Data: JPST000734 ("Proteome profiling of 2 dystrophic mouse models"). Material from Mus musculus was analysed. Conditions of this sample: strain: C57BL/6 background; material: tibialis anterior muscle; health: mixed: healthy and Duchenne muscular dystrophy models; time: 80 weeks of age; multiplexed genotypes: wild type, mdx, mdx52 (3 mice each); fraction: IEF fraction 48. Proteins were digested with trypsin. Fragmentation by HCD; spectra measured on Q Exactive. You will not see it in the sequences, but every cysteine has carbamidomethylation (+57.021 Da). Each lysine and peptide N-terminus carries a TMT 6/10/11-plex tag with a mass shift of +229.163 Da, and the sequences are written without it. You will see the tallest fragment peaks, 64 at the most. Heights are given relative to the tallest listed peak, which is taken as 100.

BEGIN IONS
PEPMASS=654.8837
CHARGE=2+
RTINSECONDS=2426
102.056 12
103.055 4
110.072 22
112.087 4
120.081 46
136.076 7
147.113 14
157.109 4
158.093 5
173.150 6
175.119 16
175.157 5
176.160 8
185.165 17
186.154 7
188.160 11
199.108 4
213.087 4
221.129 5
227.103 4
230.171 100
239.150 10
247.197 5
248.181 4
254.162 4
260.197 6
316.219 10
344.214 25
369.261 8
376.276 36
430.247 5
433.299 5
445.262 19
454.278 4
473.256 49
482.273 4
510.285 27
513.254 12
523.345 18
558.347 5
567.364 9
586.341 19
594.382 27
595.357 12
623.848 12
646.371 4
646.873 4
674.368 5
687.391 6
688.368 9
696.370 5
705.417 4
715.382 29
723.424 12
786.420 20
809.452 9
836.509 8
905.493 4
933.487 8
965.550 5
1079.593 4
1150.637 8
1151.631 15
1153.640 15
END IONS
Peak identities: 376.28 [y1], 523.35 [y2], 594.38 [y3], 723.42 [y4], 836.51 [y5], 965.55 [y6], 344.21 [b1], 473.26 [b2], 586.34 [b3], 715.38 [b4], 786.42 [b5], 933.49 [b6], 705.42 [y4-H2O], 316.22 [a1], 445.26 [a2], 558.35 [a3], 687.39 [a4], 905.49 [a6], 646.37 [precursor-NH3 2+], 102.06 [E immonium], 120.08 [F immonium], 230.17 [whole tag], 646.87 [precursor-NH3 2+ iso1]
Match: NELEAFK - near certain
Modifications: only the fixed ones; Precursor mass error: +2.9 ppm; Cleavages seen: 6 of 6; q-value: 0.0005; Protein match: Hsp90 co-chaperone Cdc37-like 1 (Cdc37l1, Q9CZP7); Location: 260-266; Species: Mus musculus; Precursor neutral mass: 1307.753 Da; Stretches of unproven order: none